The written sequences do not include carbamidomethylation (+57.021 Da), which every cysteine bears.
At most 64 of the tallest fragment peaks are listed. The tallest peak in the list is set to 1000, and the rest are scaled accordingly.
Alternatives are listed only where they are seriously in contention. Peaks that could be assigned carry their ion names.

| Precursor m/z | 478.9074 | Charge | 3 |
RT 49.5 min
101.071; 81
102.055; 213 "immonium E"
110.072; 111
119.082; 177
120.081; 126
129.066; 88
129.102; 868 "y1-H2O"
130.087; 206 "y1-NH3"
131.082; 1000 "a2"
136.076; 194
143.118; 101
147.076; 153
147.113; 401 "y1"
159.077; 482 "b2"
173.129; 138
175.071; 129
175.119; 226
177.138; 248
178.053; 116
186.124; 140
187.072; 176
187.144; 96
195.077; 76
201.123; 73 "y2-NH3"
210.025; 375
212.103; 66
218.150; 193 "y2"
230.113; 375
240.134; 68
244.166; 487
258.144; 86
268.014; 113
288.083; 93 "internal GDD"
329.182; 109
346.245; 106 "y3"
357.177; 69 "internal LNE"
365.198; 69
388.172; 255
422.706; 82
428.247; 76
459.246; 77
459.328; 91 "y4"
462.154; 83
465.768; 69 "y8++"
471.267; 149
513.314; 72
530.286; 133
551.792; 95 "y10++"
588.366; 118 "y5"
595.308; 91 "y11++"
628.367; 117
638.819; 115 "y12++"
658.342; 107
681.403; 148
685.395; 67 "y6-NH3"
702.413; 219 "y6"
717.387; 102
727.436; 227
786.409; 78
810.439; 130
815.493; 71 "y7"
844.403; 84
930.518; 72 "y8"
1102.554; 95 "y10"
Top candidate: SASSGDDLNEIKAK
Confidence in the match: 99%
Modified residues: none
Molecular formula: C58H99N17O25
Theoretical neutral mass: 1433.6998 Da
Backbone bonds with an ion: 11 of 13
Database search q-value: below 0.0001
Neutral mass: 1433.700 Da
Residues the ladder does not order: S1-A2, G5-D6

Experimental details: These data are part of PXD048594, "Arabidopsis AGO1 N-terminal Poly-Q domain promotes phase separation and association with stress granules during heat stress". Sample origin: Arabidopsis thaliana. The digesting enzyme was trypsin. MS/MS acquired on Q Exactive Plus.